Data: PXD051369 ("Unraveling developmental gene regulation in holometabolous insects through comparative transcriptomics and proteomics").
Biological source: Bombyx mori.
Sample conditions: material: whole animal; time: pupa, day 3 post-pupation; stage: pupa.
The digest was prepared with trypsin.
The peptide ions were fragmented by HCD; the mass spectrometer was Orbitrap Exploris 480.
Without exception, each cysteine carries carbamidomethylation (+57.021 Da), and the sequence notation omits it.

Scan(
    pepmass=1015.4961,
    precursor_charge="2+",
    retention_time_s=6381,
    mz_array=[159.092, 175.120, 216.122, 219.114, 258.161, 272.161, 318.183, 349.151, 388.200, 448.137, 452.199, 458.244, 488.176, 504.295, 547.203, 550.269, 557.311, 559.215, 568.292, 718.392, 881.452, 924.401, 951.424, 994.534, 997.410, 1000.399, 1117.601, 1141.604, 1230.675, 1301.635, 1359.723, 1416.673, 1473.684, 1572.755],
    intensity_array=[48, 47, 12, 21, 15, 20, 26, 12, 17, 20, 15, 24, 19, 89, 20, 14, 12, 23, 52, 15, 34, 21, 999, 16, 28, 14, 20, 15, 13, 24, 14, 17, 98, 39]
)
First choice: TGIWVGDCFIYTNTLNR
Confidence: very strong
Formula: C91H136N24O27S | Theoretical neutral mass: 2028.9727 Da | Matched intensity: 22% | Cleavages seen: 10 of 16 | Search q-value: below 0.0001 | Precursor neutral mass: 2028.978 Da | Order taken from the database: T1-I3, T12-N16
Peaks accounted for:
175.120	y1+
718.392	y6+
881.452	y7+
994.534	y8+
1141.604	y9+
1301.635	y10+
1416.673	y11+
1473.684	y12+
1572.755	y13+
272.161	b3+
458.244	b4+
557.311	b5+
159.092	immonium W